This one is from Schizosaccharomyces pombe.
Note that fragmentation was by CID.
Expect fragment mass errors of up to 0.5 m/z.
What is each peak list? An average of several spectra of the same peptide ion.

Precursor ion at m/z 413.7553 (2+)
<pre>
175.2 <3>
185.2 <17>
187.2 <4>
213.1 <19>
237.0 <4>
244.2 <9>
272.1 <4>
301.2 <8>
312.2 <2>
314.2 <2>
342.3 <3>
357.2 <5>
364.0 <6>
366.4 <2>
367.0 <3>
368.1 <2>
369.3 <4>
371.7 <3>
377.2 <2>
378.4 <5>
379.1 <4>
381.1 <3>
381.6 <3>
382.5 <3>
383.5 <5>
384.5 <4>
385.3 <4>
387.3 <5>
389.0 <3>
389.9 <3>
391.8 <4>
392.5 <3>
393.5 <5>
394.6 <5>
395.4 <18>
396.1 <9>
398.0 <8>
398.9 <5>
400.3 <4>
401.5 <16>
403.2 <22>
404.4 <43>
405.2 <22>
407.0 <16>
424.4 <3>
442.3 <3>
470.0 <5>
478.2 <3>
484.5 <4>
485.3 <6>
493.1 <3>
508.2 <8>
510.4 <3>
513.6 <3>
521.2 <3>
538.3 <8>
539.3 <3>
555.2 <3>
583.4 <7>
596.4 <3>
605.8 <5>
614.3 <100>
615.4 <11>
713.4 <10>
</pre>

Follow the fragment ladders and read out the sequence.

The precursor's neutral mass is 825.496 Da, given m/z 413.7553 and charge 2+.

The y series goes from the C-terminus, and its starting value is water plus a proton (19.018):
y2 244.2: +225.2 = a mass that would fit K/Q + P
y3 357.2: +113.0 = L/I
y4 485.3: +128.1 = K/Q
y5 614.3: +129.0 = E
y6 713.4: +99.1 = V
Subtract the last y ion from the whole peptide (MH+): 113.1 = L/I

Here is the b series, read from the N-terminus and starting from a proton (1.007):
b2 213.1: +212.1 = a mass that would fit D + P, or L/I + V
b ion 583.4: +370.3 = residues not identified by this step
Last b -> MH+ - H2O (whole peptide): 225.1 = a mass that would fit K/Q + P

From these steps alone: LVE(K/Q)L{225.2}. Any L could be I.

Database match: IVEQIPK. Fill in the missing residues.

225.2: PK, 225.148 by calculation
Whole peptide: calculated 825.496 Da, measured 825.496.

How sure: 95%
Fragment matches: 614.3 is y5+; 404.4 is prec-H2O++; 213.1 is b2+; 185.2 is a2+; 615.4 is y5+ 13C; 713.4 is y6+; 244.2 is y2+; 583.4 is b5+; 485.3 is y4+; 357.2 is y3+; 596.4 is y5-H2O+; 314.2 is a3+